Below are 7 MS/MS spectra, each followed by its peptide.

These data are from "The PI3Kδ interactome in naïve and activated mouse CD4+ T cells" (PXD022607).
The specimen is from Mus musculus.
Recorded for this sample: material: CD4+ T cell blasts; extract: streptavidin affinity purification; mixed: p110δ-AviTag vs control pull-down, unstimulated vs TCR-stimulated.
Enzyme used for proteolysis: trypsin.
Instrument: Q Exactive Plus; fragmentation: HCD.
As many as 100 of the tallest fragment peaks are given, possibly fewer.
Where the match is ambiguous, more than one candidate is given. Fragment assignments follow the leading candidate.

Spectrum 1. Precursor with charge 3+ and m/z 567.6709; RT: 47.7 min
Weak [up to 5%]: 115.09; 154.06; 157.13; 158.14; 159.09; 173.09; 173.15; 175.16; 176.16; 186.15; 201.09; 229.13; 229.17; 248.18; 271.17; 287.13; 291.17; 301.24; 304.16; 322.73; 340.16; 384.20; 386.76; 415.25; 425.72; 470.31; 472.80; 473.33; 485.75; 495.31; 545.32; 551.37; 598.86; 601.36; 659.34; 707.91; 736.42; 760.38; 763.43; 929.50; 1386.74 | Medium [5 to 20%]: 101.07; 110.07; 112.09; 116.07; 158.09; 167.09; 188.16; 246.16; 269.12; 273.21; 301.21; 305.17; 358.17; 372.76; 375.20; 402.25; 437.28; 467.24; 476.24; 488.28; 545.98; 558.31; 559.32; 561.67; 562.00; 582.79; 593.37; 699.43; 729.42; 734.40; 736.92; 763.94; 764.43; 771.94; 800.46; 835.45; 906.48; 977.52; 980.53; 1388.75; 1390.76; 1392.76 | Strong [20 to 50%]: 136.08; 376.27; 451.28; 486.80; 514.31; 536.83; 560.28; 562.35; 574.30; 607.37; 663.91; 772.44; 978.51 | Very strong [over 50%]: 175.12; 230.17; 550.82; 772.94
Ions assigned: 175.12 -> y1 +R, 304.16 -> y2 +E, 375.20 -> y3 +A, 488.28 -> y4 +L, 601.36 -> y5 +L, 729.42 -> y6 +Q, 800.46 -> y7 +A, 929.50 -> y8 +E, 707.91 -> y10(2+) +K(tmt)Q, 322.73 -> b2(2+) +(tmt)-GK(tmt), 386.76 -> b3(2+) +Q, 451.28 -> b4(2+) +E, 486.80 -> b5(2+) +A, 550.82 -> b6(2+) +Q, 607.37 -> b7(2+) +L, 663.91 -> b8(2+) +L, 699.43 -> b9(2+) +A, 763.94 -> b10(2+) +E, 158.09 -> y1-17, 287.13 -> y2-17, 358.17 -> y3-17, 598.86 -> b7-17(2+), 561.67 -> parent-18(3+), 562.00 -> parent-17(3+), 101.07 -> immonium Q, 112.09 -> immonium R-17, 230.17 -> whole tag
Putative peptide: (tmt)-GK(tmt)QEAQLLAER [high, 99%]
Modifications: a TMT 6/10/11-plex tag on the N-terminus and a TMT 6/10/11-plex tag on K2 | Intensity explained: 43% | Bonds covered: 10 of 10 | Neutral mass: 1699.991 Da

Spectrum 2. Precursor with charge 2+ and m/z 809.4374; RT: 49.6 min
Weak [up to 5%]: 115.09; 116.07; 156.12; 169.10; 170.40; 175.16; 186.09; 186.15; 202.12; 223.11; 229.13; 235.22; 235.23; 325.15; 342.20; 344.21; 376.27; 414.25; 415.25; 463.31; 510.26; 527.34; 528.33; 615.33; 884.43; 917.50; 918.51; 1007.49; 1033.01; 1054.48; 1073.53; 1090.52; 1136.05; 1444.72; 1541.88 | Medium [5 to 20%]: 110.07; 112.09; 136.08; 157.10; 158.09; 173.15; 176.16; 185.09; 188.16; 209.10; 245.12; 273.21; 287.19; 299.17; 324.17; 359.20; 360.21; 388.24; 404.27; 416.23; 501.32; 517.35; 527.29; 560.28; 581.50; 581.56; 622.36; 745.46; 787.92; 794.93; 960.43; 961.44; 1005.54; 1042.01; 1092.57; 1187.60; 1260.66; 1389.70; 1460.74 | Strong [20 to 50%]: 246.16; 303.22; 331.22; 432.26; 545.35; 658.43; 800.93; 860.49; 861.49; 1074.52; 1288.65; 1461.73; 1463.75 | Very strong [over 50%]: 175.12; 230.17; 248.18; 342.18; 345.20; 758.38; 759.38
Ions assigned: 175.12 -> y1 +R, 359.20 -> y3 +PS, 527.29 -> y5 +PA, 758.38 -> y8 +GSS, 960.43 -> y10 +SD, 1073.53 -> y11 +L, 331.22 -> b1 +(tmt)-T, 432.26 -> b2 +T, 545.35 -> b3 +L, 658.43 -> b4 +L, 745.46 -> b5 +S, 860.49 -> b6 +D, 158.09 -> y1-17, 245.12 -> y2-17, 342.18 -> y3-17, 510.26 -> y5-17, 414.25 -> b2-18, 527.34 -> b3-18, 303.22 -> a1, 404.27 -> a2, 517.35 -> a3, 415.25 -> internal TLLS, 112.09 -> immonium R-17, 230.17 -> whole tag
Putative peptide: (tmt)-TTLLSDGSSPAPSR [fairly high, 90%]
Modifications: a TMT 6/10/11-plex tag on the N-terminus | Intensity explained: 40% | Bonds covered: 9 of 13 | Neutral mass: 1616.860 Da

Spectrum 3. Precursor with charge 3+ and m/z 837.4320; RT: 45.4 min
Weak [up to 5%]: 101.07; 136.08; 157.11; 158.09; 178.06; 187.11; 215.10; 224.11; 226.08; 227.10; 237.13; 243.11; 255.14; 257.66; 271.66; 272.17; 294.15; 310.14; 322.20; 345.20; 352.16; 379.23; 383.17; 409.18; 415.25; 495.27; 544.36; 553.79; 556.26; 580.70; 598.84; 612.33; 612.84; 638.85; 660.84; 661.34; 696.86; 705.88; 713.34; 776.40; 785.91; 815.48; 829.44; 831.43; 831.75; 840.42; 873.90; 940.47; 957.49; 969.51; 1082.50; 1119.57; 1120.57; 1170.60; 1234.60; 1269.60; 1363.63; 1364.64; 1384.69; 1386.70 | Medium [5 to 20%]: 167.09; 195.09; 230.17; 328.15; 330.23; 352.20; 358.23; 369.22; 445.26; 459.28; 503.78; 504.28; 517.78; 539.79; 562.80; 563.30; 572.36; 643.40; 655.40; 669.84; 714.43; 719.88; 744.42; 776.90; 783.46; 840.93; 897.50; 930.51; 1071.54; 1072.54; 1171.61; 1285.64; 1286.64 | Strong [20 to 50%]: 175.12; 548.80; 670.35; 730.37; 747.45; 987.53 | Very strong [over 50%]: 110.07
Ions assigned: 175.12 -> y1 +R, 272.17 -> y2 +P, 369.22 -> y3 +P, 747.45 -> y7, 1119.57 -> y10 +NEE, 1234.60 -> y11 +D, 1363.63 -> y12 +E, 358.23 -> b1 +(tmt)-Q, 445.26 -> b2 +S, 655.40 -> b4 +PL, 783.46 -> b5 +Q, 897.50 -> b6 +N, 517.78 -> b7(2+) +H, 638.85 -> b9(2+) +LE, 1071.54 -> b17(2+), 157.11 -> y1-18, 158.09 -> y1-17, 255.14 -> y2-17, 352.20 -> y3-17, 987.53 -> y9-18, 873.90 -> b13-17(2+), 330.23 -> a1, 831.43 -> parent-18(3+), 831.75 -> parent-17(3+), 227.10 -> internal EP, 243.11 -> internal QN, 379.23 -> internal PPAL, 101.07 -> immonium Q, 110.07 -> immonium H, 230.17 -> whole tag, 1120.57 -> y10 iso1, 1364.64 -> y12 iso1
Putative peptide: (tmt)-QSPLQNHLEDNEEPPALPPR [high, 99%]
Modifications: a TMT 6/10/11-plex tag on the N-terminus | Intensity explained: 44% | Bonds covered: 13 of 19 | Neutral mass: 2509.274 Da

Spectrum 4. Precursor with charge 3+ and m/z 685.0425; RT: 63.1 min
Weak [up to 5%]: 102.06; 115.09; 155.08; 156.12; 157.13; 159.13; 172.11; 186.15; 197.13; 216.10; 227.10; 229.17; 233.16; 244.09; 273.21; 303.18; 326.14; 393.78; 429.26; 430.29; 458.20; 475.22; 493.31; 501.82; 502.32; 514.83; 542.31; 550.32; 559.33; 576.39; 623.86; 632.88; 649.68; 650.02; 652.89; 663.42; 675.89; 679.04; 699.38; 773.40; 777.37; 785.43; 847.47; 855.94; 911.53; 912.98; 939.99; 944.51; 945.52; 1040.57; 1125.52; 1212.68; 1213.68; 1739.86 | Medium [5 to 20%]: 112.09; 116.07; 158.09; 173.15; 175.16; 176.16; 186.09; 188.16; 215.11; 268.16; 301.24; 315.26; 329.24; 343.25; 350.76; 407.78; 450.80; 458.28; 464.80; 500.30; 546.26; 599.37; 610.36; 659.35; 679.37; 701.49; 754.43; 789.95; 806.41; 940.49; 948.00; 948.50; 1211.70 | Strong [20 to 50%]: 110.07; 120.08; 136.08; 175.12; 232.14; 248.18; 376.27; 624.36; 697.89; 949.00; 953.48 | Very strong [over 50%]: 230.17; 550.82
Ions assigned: 175.12 -> y1 +R, 232.14 -> y2 +G, 475.22 -> y4 +NE, 546.26 -> y5 +A, 659.35 -> y6 +I, 806.41 -> y7 +F, 953.48 -> y8 +F, 1125.52 -> y10 +GD, 855.94 -> y13(2+) +K(tmt)NN, 343.25 -> b1 +(tmt)-L, 350.76 -> b2(2+) +K(tmt), 407.78 -> b3(2+) +N, 464.80 -> b4(2+) +N, 493.31 -> b5(2+) +G, 550.82 -> b6(2+) +D, 624.36 -> b7(2+) +F, 697.89 -> b8(2+) +F, 754.43 -> b9(2+) +I, 789.95 -> b10(2+) +A, 158.09 -> y1-17, 215.11 -> y2-17, 458.20 -> y4-17, 542.31 -> b6-17(2+), 315.26 -> a1, 679.04 -> parent-18(3+), 679.37 -> parent-17(3+), 186.09 -> internal AN, 216.10 -> internal NE-28, 244.09 -> internal NE, 102.06 -> immonium E, 112.09 -> immonium R-17, 120.08 -> immonium F, 230.17 -> whole tag
Putative peptide: (tmt)-LK(tmt)NNGDFFIANEGR [high, 99%]
Modifications: a TMT 6/10/11-plex tag on the N-terminus and a TMT 6/10/11-plex tag on K2 | Intensity explained: 55% | Bonds covered: 12 of 13 | Neutral mass: 2052.106 Da

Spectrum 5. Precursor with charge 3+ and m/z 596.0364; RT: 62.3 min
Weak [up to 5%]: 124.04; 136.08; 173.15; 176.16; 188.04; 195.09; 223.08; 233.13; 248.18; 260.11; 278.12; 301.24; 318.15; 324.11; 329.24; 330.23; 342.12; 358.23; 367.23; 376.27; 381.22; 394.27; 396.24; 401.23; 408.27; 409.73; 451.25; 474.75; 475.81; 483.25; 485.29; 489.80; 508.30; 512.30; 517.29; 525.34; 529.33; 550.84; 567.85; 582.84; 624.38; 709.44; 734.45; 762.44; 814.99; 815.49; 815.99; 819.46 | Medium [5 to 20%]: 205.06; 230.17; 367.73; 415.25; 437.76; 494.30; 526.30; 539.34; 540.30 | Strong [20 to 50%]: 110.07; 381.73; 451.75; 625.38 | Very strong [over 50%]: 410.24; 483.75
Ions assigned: 376.27 -> y1 +K(tmt), 539.34 -> y2 +Y, 709.44 -> y4 +GI, 329.24 -> b1 +(tmt)-V, 408.27 -> b3(2+) +K(tmt)E, 489.80 -> b4(2+) +Y, 567.85 -> b6(2+) +VG, 624.38 -> b7(2+) +I, 301.24 -> a1, 136.08 -> immonium Y, 230.17 -> whole tag
Putative peptide: (tmt)-VK(tmt)EYVGIYK(tmt) [fairly high, 90%]
Modifications: a TMT 6/10/11-plex tag on the N-terminus, a TMT 6/10/11-plex tag on K2 and a TMT 6/10/11-plex tag on K9 | Intensity explained: 9% | Bonds covered: 7 of 8 | Neutral mass: 1785.087 Da

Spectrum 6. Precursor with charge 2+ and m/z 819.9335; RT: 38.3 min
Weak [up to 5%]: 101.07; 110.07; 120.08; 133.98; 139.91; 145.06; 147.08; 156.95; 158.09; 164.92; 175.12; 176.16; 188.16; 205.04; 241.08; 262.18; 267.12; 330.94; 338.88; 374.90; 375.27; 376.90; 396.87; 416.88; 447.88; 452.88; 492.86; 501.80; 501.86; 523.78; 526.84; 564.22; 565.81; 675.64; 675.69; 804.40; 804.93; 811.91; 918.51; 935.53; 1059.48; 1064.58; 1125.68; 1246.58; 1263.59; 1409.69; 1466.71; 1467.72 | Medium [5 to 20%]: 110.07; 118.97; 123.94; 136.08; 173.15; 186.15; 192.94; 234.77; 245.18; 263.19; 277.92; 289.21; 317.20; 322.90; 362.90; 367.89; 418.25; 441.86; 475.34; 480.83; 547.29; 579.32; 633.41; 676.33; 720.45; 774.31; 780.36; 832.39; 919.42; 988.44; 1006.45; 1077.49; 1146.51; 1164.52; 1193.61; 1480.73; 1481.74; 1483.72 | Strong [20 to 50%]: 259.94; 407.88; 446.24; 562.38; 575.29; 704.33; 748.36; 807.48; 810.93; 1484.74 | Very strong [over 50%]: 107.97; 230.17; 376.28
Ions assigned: 376.28 -> y1 +K(tmt), 475.34 -> y2 +V, 562.38 -> y3 +S, 633.41 -> y4 +A, 720.45 -> y5 +S, 807.48 -> y6 +S, 935.53 -> y7 +Q, 1064.58 -> y8 +E, 1193.61 -> y9 +E, 317.20 -> b1 +(tmt)-S, 446.24 -> b2 +E, 575.29 -> b3 +E, 704.33 -> b4 +E, 832.39 -> b5 +Q, 919.42 -> b6 +S, 1006.45 -> b7 +S, 1077.49 -> b8 +A, 1164.52 -> b9 +S, 1263.59 -> b10 +V, 918.51 -> y7-17, 523.78 -> y8-18(2+), 988.44 -> b7-18, 1059.48 -> b8-18, 1146.51 -> b9-18, 289.21 -> a1, 418.25 -> a2, 547.29 -> a3, 676.33 -> a4, 804.40 -> a5, 810.93 -> parent-18(2+), 101.07 -> immonium Q, 230.17 -> whole tag
Putative peptide: (tmt)-SEEEQSSASVK(tmt) [high, 99%]
Modifications: a TMT 6/10/11-plex tag on the N-terminus and a TMT 6/10/11-plex tag on K11 | Intensity explained: 47% | Bonds covered: 10 of 10 | Neutral mass: 1637.852 Da

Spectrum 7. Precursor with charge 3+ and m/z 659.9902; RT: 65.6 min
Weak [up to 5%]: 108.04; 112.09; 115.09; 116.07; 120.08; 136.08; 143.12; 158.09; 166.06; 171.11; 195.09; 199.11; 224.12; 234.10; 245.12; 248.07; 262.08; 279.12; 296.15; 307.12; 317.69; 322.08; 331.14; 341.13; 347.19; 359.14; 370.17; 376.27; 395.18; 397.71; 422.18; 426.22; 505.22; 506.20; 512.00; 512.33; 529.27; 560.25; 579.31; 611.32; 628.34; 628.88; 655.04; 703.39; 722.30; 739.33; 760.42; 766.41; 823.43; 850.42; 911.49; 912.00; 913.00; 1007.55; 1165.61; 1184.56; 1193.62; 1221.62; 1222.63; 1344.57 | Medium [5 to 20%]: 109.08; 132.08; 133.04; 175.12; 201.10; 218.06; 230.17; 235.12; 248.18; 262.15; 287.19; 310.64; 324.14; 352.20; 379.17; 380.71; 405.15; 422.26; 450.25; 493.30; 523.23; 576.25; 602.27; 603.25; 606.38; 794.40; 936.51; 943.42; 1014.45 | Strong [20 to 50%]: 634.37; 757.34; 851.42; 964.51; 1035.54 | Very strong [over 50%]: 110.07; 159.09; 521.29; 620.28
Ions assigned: 175.12 -> y1 +R, 262.15 -> y2 +S, 422.18 -> y3 +C(cam), 523.23 -> y4 +T, 620.28 -> y5 +P, 310.64 -> y5(2+), 757.34 -> y6 +H, 379.17 -> y6(2+), 943.42 -> y7 +W, 1014.45 -> y8 +A, 1184.56 -> y10 +GL, 287.19 -> b1 +(tmt)-G, 450.25 -> b2 +Y, 521.29 -> b3 +A, 634.37 -> b4 +I, 794.40 -> b5 +C(cam), 851.42 -> b6 +G, 964.51 -> b7 +L, 1035.54 -> b8 +A, 1221.62 -> b9 +W, 158.09 -> y1-17, 245.12 -> y2-17, 405.15 -> y3-17, 505.22 -> y4-18, 506.20 -> y4-17, 602.27 -> y5-18, 603.25 -> y5-17, 739.33 -> y6-18, 370.17 -> y6-18(2+), 422.26 -> a2, 493.30 -> a3, 606.38 -> a4, 766.41 -> a5, 823.43 -> a6, 936.51 -> a7, 1007.55 -> a8, 1193.62 -> a9, 143.12 -> internal GL-28, 171.11 -> internal GL, 199.11 -> internal PT, 218.06 -> internal C(cam)G, 235.12 -> internal HP, 248.07 -> internal C(cam)S, 262.08 -> internal TC(cam), 296.15 -> internal WH-28, 324.14 -> internal WH, 331.14 -> internal IC(cam)G, 341.13 -> internal PTC(cam)-18, 359.14 -> internal PTC(cam), 395.18 -> internal AWH, 110.07 -> immonium H, 112.09 -> immonium R-17, 133.04 -> immonium C(cam), 136.08 -> immonium Y, 159.09 -> immonium W, 230.17 -> whole tag, 1222.63 -> b9 iso1
Putative peptide: (tmt)-GYAIC(cam)GLAWHPTC(cam)SR [high, 99%]
Modifications: a TMT 6/10/11-plex tag on the N-terminus, carbamidomethylation on C5 and carbamidomethylation on C13 | Intensity explained: 84% | Bonds covered: 14 of 14 | Neutral mass: 1976.949 Da